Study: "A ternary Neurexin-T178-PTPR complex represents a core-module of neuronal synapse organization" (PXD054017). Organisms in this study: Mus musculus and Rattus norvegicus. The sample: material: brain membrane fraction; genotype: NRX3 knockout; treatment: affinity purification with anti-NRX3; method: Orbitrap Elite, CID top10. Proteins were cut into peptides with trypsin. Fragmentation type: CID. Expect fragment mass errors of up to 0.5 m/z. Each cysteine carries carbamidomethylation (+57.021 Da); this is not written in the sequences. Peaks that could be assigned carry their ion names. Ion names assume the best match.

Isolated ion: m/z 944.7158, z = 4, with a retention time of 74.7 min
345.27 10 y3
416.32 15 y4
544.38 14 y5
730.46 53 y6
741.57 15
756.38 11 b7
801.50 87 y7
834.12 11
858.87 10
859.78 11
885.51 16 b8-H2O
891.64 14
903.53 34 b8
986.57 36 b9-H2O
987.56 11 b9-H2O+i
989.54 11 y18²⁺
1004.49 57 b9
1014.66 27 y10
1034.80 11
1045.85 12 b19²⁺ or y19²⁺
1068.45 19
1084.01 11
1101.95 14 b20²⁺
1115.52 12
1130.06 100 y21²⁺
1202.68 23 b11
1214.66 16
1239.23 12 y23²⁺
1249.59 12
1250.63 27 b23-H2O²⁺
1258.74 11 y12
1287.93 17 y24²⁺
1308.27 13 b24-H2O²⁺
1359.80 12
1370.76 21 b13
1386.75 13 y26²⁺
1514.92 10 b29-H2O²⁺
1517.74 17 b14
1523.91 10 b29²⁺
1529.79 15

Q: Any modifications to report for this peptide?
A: No modifications to list.

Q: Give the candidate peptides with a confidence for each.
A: ADTPIEEFTPTPAFPALQYLESVDEGGVAWQAGLR (prob. 99%)

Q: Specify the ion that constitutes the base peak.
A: The m/z 1130.06 peak is y21²⁺, meaning the last 21 residues (PALQYLESVDEGGVAWQAGLR), charge 2+.

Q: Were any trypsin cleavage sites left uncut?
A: Missed sites: 0.

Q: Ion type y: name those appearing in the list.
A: y3, y4, y5, y6, y7, y10, y12, y18, y21, y23, y24 and y26.